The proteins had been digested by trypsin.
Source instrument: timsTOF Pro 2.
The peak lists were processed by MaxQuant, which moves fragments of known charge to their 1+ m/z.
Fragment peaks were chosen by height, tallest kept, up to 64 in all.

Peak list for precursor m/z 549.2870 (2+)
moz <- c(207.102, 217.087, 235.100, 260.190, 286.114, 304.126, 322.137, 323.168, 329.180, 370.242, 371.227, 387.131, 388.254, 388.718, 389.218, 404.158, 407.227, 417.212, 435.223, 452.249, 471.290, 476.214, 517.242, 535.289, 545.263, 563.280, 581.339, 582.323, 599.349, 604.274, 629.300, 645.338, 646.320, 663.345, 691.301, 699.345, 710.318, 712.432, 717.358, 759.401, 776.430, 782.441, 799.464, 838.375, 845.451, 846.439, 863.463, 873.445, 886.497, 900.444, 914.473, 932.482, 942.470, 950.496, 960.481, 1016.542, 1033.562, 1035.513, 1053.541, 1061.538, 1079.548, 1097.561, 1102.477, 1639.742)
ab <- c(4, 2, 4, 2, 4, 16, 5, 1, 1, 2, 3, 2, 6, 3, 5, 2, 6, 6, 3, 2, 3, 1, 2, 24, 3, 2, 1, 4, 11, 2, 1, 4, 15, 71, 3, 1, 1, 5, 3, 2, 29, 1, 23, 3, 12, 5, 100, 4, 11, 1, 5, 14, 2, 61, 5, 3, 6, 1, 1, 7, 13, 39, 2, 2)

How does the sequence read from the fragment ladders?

The uncharged mass of the precursor at m/z 549.2870 (2+) is 1096.559 Da.

With water plus a proton (19.018) as the starting point, the y ladder from the C-terminus reads:
y 388.254: +369.236 = an unresolved gap
y 535.289: +147.035 = M(+15.99)
y 663.345: +128.056 = Q
y 776.430: +113.085 = L/I
y 863.463: +87.033 = S
y 950.496: +87.033 = S
How far from the last y ion to MH+? 147.07 = F

b ions: N-terminus first, starting mass one proton (1.007):
b 322.137: +321.130 = an unresolved gap
b 435.223: +113.086 = L/I
b 563.280: +128.057 = Q
b 710.318: +147.038 = M(+15.99)
b 838.375: +128.057 = Q
Interval from the last b ion to the full peptide (MH+ less H2O): 241.18 = a gap that could be K + L/I

Reading, N- to C-terminus: FSSLQM[Oxidation]Q<241.18> (unresolved stretches are given as masses). L stands for leucine or isoleucine, which have the same mass.

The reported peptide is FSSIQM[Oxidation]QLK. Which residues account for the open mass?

LK accounts for the 241.18 gap (calc. 241.179).
Its calculated mass is 1096.559 Da, and the precursor gives 1096.559.

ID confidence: very high, 99%
Labelled peaks: 304.126 is b3-18 | 322.137 is b3 | 329.180 is int(SIQ) | 370.242 is y3-18 | 371.227 is y3-17 | 388.254 is y3 | 388.718 is y6^2+ | 404.158 is int(QM[Oxidation]Q) | 407.227 is a4 | 417.212 is b4-18 | 435.223 is b4 | 471.290 is y4-64 | 476.214 is int(SIQM[Oxidation]) | 517.242 is int(IQM[Oxidation]Q) | 535.289 is y4 | 545.263 is b5-18 | 563.280 is b5 | 599.349 is y5-64 | 646.320 is y5-17 | 663.345 is y5 | 710.318 is b6 | 712.432 is y6-64 | 759.401 is y6-17 | 776.430 is y6 | 799.464 is y7-64 | 838.375 is b7 | 845.451 is y7-18 | 846.439 is y7-17 | 863.463 is y7 | 886.497 is y8-64 | 932.482 is y8-18 | 950.496 is y8 | 1097.561 is parent